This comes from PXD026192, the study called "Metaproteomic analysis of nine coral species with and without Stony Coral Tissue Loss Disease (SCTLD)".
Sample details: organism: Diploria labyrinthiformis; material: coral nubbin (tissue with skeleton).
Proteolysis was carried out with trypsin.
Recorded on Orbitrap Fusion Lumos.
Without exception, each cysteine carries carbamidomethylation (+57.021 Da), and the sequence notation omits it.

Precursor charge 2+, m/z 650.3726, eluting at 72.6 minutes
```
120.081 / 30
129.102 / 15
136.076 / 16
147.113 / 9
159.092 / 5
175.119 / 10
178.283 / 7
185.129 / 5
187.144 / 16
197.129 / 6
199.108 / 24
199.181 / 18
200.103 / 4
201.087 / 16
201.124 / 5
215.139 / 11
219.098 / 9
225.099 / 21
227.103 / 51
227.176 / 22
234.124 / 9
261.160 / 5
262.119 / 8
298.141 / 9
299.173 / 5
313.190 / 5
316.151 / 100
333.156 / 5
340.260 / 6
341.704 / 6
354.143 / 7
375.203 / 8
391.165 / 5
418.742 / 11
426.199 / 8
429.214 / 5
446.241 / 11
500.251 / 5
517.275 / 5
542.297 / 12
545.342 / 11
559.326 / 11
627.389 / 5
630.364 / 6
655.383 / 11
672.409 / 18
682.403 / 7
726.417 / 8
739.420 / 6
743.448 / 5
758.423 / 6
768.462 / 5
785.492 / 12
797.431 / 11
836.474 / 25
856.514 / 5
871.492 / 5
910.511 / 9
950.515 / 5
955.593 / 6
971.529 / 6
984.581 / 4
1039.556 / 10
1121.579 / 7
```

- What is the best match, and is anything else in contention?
  ILLANFLAQPEA
Confidence: very high
Close rivals: -

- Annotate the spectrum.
  120.08: immonium F, 199.18: a(2), 201.09: y(2)-H2O, 219.10: y(2), 227.18: b(2), 298.14: y(3)-H2O, 299.17: int(LAN), 313.19: int(LAQ), 316.15: y(3), 333.16: int(ANF), 340.26: b(3), 375.20: int(NFL), 426.20: y(4)-H2O, 446.24: int(LANF), 655.38: b(6)-NH3, 672.41: b(6), 768.46: b(7)-NH3, 785.49: b(7), 984.58: b(9)

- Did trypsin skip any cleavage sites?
  No, none.

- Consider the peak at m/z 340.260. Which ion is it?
  The signal at m/z 340.260 is annotated b(3): the first 3 residues (ILL), charge 1+.

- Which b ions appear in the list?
  b2, b3, b6, b7 and b9.

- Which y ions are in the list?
  y2 and y3.